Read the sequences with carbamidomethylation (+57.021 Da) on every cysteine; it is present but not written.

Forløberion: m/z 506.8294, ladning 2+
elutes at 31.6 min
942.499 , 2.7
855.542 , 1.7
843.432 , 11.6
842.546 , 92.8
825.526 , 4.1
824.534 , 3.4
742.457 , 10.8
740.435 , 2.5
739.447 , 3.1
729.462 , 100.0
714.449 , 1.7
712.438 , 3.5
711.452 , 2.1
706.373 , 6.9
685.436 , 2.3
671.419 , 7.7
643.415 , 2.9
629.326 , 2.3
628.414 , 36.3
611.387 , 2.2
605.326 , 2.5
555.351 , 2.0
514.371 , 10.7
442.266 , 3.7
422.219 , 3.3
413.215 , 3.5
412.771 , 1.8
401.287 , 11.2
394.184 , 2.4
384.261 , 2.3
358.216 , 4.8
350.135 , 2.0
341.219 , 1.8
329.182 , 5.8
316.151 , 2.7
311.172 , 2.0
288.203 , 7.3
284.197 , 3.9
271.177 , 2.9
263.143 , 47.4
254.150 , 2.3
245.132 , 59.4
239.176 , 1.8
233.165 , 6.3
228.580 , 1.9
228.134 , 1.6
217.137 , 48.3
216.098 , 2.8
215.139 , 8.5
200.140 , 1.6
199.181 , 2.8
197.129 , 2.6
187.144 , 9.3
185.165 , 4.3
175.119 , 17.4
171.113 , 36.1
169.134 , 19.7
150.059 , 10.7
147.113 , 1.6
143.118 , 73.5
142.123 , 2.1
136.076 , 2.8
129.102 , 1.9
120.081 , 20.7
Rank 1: AVITNILLR 0.99
PTMs: none
Formula: C46H85N13O12
Bonds covered: 7 of 8
Protein: Actin filament-associated protein 1 (AFAP1, Q8N556)
Position in protein: 29-37
Observed mass: 1011.644 Da
Residues the ladder does not order: A1-V2
Interpreted peaks: a2 = 143.118 | b2 = 171.113 | y1 = 175.119 | int IT-CO = 187.144 | int IT-H2O = 197.129 | int NI-CO = 200.140 | int IT = 215.139 | int TN = 216.098 | int NI = 228.134 | y2-NH3 = 271.177 | b3 = 284.197 | y2 = 288.203 | int ITN-H2O = 311.172 | int ITN = 329.182 | int NIL = 341.219 | y3-NH3 = 384.261 | y3 = 401.287 | y7-H2O 2+ = 412.771 | int ITNI = 442.266 | y4 = 514.371 | y5-NH3 = 611.387 | y5 = 628.414 | y6-H2O = 711.452 | y6-NH3 = 712.438 | y6 = 729.462 | y7-H2O = 824.534 | y7-NH3 = 825.526 | y7 = 842.546
Probable second peptide in the scan: LFSDLVHTTESLR (3+, m/z 506.60): y5 = 605.326 | y6 = 706.373 | y7 = 843.432 | y8 = 942.499

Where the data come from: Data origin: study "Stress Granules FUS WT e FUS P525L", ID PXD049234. Sample species: Homo sapiens. Sample details: material: stress granule immunoprecipitate; genotype: FUS wild type; treatment: anti-GFP pull-down (GFP-G3BP1); stress: sodium arsenite 0.5 mM. Proteins were subjected to digestion with trypsin. Setup: Orbitrap Exploris 480, HCD.